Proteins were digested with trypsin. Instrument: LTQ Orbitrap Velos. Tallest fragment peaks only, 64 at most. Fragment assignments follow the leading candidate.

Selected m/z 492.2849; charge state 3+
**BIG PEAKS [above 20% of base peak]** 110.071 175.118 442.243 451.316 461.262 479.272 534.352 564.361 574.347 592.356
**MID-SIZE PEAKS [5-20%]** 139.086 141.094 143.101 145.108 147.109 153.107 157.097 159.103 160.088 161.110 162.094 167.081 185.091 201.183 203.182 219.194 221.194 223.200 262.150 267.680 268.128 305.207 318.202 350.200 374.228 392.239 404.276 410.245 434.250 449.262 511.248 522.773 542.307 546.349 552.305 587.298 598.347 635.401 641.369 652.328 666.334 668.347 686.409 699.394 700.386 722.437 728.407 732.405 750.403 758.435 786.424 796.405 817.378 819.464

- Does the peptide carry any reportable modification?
  Yes. Modification(s): an iTRAQ 8-plex tag on the N-terminus, oxidation on M7 and an iTRAQ 8-plex tag on K8.

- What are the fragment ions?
  y1+ +K[+304.2054]	451.316
y2+ +M[+15.9949]	598.347
y3+ +T	699.394
y3++	350.200
y4+ +S	786.424
y5++ +P	442.243
y7++ +SI	542.307
b1+ +[+304.2054]-S	392.239
b2+ +S	479.272
b3+ +I	592.356
y2-CH4SO+	534.352
y3-CH4SO+	635.401
y3-CH4SO++	318.202
y5-CH4SO++	410.245
b2-H2O+	461.262
b3-H2O+	574.347
b5-H2O+	758.435
a3+	564.361
internal-PS-CO	157.097
internal-PS-H2O	167.081
internal-PS	185.091
cleaved tag	305.207

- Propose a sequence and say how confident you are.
  1. [+304.2054]-SSIPSTM[+15.9949]K[+304.2054]: 99%